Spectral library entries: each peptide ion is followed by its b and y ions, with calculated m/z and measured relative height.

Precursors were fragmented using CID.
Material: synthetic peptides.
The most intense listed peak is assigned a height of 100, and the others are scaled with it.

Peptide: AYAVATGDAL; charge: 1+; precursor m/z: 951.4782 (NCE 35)
405.213 = 3 = b4
476.250 = 31 = b5
547.272 = 26 = y6
577.298 = 12 = b6
634.320 = 5 = b7
646.341 = 11 = y7
717.378 = 9 = y8
749.346 = 36 = b8
820.384 = 100 = b9

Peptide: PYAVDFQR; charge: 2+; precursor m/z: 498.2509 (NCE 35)
175.119 = 10 = y1
261.123 = 32 = b2
303.178 = 5 = y2
332.160 = 22 = b3
368.193 = 2 = y6²⁺
431.229 = 14 = b4
449.725 = 6 = y7²⁺
450.246 = 25 = y3
546.256 = 17 = b5
565.273 = 30 = y4
664.341 = 55 = y5
693.324 = 3 = b6
735.378 = 100 = y6
821.383 = 6 = b7
898.442 = 16 = y7

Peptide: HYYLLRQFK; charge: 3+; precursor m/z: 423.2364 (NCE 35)
147.113 = 5 = y1
294.181 = 3 = y2
301.130 = 23 = b2
345.684 = 2 = b5²⁺
402.758 = 6 = y6²⁺
464.193 = 8 = b3
484.290 = 45 = y7²⁺
487.764 = 26 = b7²⁺
561.298 = 41 = b8²⁺
565.821 = 100 = y8²⁺
577.277 = 10 = b4
578.341 = 8 = y4
690.361 = 1 = b5
691.425 = 7 = y5
804.509 = 4 = y6
974.521 = 1 = b7

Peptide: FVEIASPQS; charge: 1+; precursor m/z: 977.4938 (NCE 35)
331.161 = 39 = y3
376.187 = 3 = b3
418.193 = 29 = y4
489.271 = 15 = b4
560.308 = 11 = b5
602.314 = 20 = y6
647.340 = 100 = b6
731.357 = 12 = y7
744.393 = 5 = b7
830.425 = 2 = y8
872.451 = 80 = b8